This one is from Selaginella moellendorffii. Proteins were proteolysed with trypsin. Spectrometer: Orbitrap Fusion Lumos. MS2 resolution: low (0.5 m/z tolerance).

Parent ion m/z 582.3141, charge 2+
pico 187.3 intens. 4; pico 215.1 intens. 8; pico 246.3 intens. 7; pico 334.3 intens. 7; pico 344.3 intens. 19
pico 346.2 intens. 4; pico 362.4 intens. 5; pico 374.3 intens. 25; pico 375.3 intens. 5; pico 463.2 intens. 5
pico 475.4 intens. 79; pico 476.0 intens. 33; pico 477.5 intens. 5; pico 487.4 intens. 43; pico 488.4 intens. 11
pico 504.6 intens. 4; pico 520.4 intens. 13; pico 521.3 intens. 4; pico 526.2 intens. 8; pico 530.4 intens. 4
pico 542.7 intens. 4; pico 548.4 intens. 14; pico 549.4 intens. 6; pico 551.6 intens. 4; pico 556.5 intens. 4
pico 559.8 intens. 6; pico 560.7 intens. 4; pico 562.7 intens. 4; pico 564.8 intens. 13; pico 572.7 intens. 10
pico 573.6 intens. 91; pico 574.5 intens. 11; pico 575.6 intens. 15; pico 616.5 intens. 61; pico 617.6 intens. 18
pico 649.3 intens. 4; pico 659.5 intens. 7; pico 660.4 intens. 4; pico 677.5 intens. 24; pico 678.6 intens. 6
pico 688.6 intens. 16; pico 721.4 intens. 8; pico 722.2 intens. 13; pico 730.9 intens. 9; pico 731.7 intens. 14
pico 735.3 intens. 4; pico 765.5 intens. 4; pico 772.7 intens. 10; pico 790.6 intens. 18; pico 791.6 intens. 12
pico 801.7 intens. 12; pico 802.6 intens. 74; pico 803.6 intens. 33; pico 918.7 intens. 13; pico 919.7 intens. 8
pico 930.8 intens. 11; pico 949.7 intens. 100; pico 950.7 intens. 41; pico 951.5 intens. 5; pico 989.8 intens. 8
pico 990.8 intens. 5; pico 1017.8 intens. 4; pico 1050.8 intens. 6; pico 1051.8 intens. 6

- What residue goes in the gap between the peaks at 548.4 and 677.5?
  The gap comes to 129.1. The residue that fits is glutamate (E), residue mass 129.0.

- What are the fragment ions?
  a2 187.3
y2 246.3
a3 334.3
b3-18 344.3
b3 362.4
y3 374.3
y3 13C 375.3
y7^2+ 475.4
y4 487.4
y4 13C 488.4
a4 520.4
b4-18 530.4
b4 548.4
b4 13C 549.4
prec-18^2+ 573.6
y5 616.5
y5 13C 617.6
b5-18 659.5
b5 677.5
b5 13C 678.6
b6 790.6
y6 802.6
y6 13C 803.6
b7 918.7
b7 13C 919.7
y7 949.7
y7 13C 950.7
b8 989.8
b8 13C 990.8
y8 1050.8

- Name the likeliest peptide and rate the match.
  LTFWELQAR
Confidence in the match: confident, 99%
Other candidates: none

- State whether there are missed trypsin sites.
  No.

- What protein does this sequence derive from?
  CASTOR/POLLUX/SYM8 ion channel conserved domain-containing protein (SELMODRAFT_86132, D8R678), residues 631 to 639; it is shared, with other genes numbering 1.